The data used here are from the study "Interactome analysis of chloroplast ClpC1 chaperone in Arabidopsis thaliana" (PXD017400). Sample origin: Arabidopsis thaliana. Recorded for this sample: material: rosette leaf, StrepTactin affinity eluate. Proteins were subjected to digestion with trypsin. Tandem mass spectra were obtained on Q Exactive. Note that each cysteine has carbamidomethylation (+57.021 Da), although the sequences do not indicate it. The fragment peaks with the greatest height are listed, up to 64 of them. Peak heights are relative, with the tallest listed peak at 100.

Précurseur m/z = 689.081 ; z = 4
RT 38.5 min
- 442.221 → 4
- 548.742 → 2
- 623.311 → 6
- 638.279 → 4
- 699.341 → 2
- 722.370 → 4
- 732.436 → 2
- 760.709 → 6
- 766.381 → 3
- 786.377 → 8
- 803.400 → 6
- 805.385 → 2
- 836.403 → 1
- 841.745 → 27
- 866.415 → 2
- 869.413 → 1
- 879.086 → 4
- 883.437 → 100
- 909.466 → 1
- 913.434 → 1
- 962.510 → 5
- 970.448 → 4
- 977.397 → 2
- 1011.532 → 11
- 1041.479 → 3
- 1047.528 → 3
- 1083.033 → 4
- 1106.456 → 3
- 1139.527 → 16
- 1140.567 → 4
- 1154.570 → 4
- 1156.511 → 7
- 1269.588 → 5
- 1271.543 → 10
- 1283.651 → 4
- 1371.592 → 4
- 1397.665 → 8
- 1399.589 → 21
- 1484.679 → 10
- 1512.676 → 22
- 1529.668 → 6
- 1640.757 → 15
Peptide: TEDQDAFERDFFQLKPYYVDAR (prob. 0.90)
Chemical formula: C125H177N31O40
Intensity explained: 52%
Backbone bonds with an ion: 10 of 21
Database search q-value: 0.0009
Explained peaks: y5 = 623.311 | y6 = 786.377 | y7 = 883.437 | y7++ = 442.221 | y8 = 1011.532 | y14++ = 909.466 | y16++ = 1047.528 | y17++ = 1083.033 | y17+++ = 722.370 | y18++ = 1140.567 | y18+++ = 760.709 | y19+++ = 803.400 | y20+++ = 841.745 | y7-NH3 = 866.415